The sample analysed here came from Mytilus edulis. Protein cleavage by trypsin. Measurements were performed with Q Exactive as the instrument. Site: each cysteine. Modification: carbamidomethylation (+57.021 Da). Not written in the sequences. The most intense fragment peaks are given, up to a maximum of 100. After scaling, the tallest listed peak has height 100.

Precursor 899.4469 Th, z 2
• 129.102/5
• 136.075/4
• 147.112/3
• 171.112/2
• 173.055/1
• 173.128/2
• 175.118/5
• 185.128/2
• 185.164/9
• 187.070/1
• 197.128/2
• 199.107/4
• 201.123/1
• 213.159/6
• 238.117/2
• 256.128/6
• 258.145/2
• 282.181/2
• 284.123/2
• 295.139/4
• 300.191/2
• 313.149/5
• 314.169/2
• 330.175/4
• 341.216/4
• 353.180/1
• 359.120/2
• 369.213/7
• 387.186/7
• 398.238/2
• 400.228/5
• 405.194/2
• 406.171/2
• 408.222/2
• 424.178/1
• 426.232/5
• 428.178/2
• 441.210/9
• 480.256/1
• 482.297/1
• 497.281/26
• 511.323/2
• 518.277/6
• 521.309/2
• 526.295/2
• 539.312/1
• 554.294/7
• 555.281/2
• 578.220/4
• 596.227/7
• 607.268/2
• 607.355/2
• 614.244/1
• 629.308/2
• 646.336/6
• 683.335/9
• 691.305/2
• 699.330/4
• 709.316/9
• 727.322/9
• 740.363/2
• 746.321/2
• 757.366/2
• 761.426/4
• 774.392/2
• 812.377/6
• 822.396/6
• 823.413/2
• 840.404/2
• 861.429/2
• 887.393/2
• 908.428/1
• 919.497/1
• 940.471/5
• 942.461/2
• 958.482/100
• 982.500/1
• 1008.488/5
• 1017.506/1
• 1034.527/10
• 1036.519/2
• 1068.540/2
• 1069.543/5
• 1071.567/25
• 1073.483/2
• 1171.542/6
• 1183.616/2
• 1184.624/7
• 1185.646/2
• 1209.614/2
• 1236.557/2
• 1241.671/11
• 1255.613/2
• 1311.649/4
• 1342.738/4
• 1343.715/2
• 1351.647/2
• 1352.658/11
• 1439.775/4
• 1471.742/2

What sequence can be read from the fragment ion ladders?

The precursor m/z of 899.4469 at charge 2+ translates to a neutral mass of 1796.879 Da.

Starting from water plus a proton (19.018), the y series reads from the C-terminus:
y1 147.112: +128.094 = K
y3 405.194: +258.082 = tentatively E + E
y4 518.277: +113.083 = L/I
y5 646.336: +128.059 = Q
y6 774.392: +128.056 = Q
y7 861.429: +87.037 = S
y8 958.482: +97.053 = P
y9 1071.567: +113.085 = L/I
y11 1241.671: +170.104 = a gap consistent with A + V, or G + L/I
y12 1342.738: +101.067 = T
y13 1439.775: +97.037 = P
Subtract the last y ion from the whole peptide (MH+): 358.11 = an open gap

In the b series, reading runs from the N-terminus and begins at a proton (1.007):
b2 173.055: +172.048 = a gap consistent with D + G
b ion 359.120: +186.065 = a gap consistent with W, or A + D, or E + G
b ion 614.244: +255.124 = an open gap
b ion 727.322: +113.078 = L/I
b ion 840.404: +113.082 = L/I

Given the precursor mass, the b ion at 614.244 and the y ion at 1241.671 break bonds that are 57.02 apart: G

Together the steps give (172.048 Da)(186.065 Da)PTGLLPSQQL(258.082 Da)K, with each open stretch written as its mass. L = Leu or Ile.

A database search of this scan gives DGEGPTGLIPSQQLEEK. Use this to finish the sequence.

172.048 = DG (calculated 172.048)
186.065 = EG (calculated 186.064)
258.082 = EE (calculated 258.085)
Its calculated mass is 1796.879 Da, and the precursor gives 1796.879.

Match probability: 99%
Fragment matches: y1 at 147.112; y3 at 405.194; y4 at 518.277; y5 at 646.336; y6 at 774.392; y7 at 861.429; y8 at 958.482; y9 at 1071.567; y11 at 1241.671; y12 at 1342.738; y13 at 1439.775; b2 at 173.055; b4 at 359.120; b7 at 614.244; b8 at 727.322; b9 at 840.404; y1-H2O at 129.102; y2-H2O at 258.145; y3-H2O at 387.186; y5-NH3 at 629.308; y6-NH3 at 757.366; y8-H2O at 940.471; b7-H2O at 596.227; b8-H2O at 709.316; b9-H2O at 822.396; a8 at 699.330; GL internal at 171.112; GE internal at 187.070; PT internal at 199.107; GPT-H2O internal at 238.117; GPT internal at 256.128; EGP internal at 284.123; PSQ-H2O internal at 295.139; PSQ internal at 313.149; PTGL internal at 369.213; IPSQ internal at 426.232; PSQQ internal at 441.210; PTGLI internal at 482.297; PSQQL internal at 554.294; PSQQLE internal at 683.335